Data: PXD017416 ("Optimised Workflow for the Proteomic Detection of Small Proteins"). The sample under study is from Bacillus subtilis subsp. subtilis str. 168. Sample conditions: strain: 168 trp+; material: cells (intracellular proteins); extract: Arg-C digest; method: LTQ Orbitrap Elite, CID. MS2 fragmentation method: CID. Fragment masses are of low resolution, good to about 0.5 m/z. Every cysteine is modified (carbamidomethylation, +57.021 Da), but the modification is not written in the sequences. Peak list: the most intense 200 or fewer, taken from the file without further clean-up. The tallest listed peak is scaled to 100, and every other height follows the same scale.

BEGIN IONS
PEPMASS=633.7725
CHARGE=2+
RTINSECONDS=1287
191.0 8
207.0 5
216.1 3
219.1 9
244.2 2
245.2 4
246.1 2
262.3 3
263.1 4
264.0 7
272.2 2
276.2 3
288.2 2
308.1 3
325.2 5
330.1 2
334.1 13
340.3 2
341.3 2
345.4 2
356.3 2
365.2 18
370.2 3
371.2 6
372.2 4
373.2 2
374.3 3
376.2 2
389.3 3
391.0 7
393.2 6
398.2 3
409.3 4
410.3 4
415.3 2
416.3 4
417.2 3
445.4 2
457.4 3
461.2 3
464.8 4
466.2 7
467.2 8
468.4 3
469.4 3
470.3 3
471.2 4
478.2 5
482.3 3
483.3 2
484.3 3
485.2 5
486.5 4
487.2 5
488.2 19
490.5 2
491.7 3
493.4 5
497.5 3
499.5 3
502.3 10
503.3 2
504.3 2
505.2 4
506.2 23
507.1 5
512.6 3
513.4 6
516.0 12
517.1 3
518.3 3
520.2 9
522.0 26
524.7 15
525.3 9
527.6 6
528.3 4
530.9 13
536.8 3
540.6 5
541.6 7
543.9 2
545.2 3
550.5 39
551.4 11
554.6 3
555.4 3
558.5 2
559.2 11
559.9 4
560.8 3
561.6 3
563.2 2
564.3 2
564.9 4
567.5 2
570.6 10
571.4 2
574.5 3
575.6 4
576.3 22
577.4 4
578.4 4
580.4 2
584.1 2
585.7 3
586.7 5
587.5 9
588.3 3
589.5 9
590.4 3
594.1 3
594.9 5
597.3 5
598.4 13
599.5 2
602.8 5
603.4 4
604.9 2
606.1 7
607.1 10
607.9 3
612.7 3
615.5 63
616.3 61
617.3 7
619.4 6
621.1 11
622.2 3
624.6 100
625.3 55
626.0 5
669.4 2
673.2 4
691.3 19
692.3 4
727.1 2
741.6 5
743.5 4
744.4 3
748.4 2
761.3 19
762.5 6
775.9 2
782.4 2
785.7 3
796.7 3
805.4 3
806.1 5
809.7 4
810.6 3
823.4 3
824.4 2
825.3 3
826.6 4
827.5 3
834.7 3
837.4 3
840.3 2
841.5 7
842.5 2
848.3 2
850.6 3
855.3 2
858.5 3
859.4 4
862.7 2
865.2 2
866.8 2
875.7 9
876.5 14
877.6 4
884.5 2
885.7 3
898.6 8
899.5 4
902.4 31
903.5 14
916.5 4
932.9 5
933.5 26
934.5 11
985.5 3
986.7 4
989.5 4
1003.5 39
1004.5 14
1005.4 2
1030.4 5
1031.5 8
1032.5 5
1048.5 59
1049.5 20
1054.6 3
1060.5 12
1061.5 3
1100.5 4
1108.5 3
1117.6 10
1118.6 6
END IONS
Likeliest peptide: AFDGDKGPNTGGM [99%]
Calculated monoisotopic mass: 1265.5347 Da
From protein: Phosphoribosylamine--glycine ligase (purD, P12039)
Residues: 216-228
Protein's organism: Bacillus subtilis
Cleavage: one end was not made by the enzyme
Fragment assignments: 264.0 y3 | 365.2 y4 | 576.3 y6 | 761.3 y8 | 876.5 y9 | 933.5 y10 | 1048.5 y11 | 524.7 y11^2+ | 598.4 y12^2+ | 219.1 b2 | 334.1 b3 | 506.2 b5 | 691.3 b7 | 902.4 b9 | 1003.5 b10 | 502.3 b10^2+ | 1060.5 b11 | 530.9 b11^2+ | 1117.6 b12 | 1030.4 y11-H2O | 589.5 y12-H2O^2+ | 488.2 b5-H2O | 478.2 a5 | 559.2 y6-NH3 or b12^2+ | 624.6 precursor-H2O^2+ | 507.1 b5 M+1 | 577.4 y6 M+1 | 692.3 b7 M+1 | 762.5 y8 M+1 | 877.6 y9 M+1 | 903.5 b9 M+1 | 934.5 y10 M+1 | 1004.5 b10 M+1 | 1049.5 y11 M+1 | 1061.5 b11 M+1 | 1118.6 b12 M+1